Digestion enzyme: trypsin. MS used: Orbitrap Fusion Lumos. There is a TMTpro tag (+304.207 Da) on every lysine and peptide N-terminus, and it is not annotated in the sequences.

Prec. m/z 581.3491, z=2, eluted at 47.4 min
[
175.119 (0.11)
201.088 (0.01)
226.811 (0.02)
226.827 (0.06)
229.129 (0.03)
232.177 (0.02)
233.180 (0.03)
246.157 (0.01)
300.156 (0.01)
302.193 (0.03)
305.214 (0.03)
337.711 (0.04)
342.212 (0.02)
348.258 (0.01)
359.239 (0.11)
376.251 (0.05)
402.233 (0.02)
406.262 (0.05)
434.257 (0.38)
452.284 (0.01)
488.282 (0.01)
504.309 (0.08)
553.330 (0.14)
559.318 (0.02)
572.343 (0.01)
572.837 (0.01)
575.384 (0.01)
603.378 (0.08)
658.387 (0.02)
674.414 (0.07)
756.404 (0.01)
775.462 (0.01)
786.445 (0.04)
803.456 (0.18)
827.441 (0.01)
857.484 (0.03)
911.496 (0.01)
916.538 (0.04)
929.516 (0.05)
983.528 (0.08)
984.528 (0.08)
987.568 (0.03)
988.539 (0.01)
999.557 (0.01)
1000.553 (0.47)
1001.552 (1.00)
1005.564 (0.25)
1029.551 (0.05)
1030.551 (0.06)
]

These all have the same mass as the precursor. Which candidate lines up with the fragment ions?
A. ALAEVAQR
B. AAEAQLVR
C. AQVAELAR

AQVAELAR, listed as C.

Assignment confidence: 99%
Identified fragments: 803.456 [b5], 175.119 [y1], 359.239 [y3], 504.309 [b2], 603.378 [b3], 674.414 [b4], 376.251 [b1], 916.538 [b6], 786.445 [y7], 229.129 [y2-NH3], 305.214 [intact tag], 987.568 [b7], 658.387 [y6], 559.318 [y5], 342.212 [y3-NH3], 775.462 [a5], 348.258 [a1], 488.282 [y4], 572.837 [precursor-NH3++], 246.157 [y2], 575.384 [a3], 572.343 [precursor-H2O++], 300.156 [internal-VAE]